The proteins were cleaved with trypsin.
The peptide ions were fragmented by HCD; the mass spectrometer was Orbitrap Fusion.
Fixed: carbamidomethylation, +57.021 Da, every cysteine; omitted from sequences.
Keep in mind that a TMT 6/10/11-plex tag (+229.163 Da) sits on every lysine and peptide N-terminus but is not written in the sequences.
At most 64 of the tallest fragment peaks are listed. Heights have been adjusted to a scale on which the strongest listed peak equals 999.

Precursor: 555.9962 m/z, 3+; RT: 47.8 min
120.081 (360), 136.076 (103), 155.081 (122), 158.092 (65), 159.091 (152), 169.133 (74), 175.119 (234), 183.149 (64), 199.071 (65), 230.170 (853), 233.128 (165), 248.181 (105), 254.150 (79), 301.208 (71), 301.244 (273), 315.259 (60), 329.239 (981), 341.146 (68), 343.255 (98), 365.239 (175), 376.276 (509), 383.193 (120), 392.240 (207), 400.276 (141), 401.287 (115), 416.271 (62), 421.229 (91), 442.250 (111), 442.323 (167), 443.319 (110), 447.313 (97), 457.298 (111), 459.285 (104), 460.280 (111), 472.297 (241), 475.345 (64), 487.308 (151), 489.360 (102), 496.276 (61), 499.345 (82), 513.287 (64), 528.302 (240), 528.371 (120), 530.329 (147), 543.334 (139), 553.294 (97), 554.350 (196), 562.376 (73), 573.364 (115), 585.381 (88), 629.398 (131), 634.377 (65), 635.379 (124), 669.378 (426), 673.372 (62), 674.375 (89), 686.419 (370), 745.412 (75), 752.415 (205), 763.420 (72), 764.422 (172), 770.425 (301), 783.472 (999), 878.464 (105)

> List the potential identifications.
VPQDTLPGVELLR
Confidence: 0.99

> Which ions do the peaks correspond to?
155.08 int PG | 158.09 y1-17 | 175.12 y1 | 230.17 intact tag | 254.15 int PGV | 301.24 a1 | 329.24 b1 | 341.15 int PQD | 383.19 int PGVE | 392.24 y7^2 | 401.29 y3 | 496.28 int PGVEL | 530.33 y4 | 554.35 b3 | 629.40 y5 | 669.38 b4 | 686.42 y6 | 752.42 b5-18 | 770.43 b5 | 783.47 y7